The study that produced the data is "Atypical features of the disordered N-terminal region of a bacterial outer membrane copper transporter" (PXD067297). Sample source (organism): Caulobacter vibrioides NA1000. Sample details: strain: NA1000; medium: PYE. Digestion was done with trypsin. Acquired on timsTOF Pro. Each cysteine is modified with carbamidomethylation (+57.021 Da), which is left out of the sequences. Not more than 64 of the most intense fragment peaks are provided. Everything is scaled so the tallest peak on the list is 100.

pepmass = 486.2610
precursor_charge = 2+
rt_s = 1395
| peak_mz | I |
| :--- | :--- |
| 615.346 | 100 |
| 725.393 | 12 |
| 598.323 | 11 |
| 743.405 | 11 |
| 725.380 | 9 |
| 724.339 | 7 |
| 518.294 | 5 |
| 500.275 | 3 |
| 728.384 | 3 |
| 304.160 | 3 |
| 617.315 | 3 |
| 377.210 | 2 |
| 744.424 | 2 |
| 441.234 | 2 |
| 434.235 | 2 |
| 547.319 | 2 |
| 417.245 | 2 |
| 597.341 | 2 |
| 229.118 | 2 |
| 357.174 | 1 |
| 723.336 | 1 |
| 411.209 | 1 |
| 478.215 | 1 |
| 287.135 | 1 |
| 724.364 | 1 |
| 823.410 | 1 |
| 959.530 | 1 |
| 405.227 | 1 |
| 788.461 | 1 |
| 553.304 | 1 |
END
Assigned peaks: y5 = 615.346, y6-H2O = 725.393, y5-NH3 = 598.323, y6 = 743.405, y4 = 518.294, y2 = 304.160, int. PTLE = 441.234, y3 = 417.245, y5-H2O = 597.341, b2 = 229.118, b3 = 357.174, y2-NH3 = 287.135
Putative peptide: DLQPTLER
Certainty: confident, 99%
Molecular formula: C41H70N12O15
Bonds covered: 5 of 7
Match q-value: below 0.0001
Protein: PEP phosphonomutase related enzyme (CCNA_01980, A0A0H3CAU0)
Residues the ladder does not order: D1-L2, E7-R8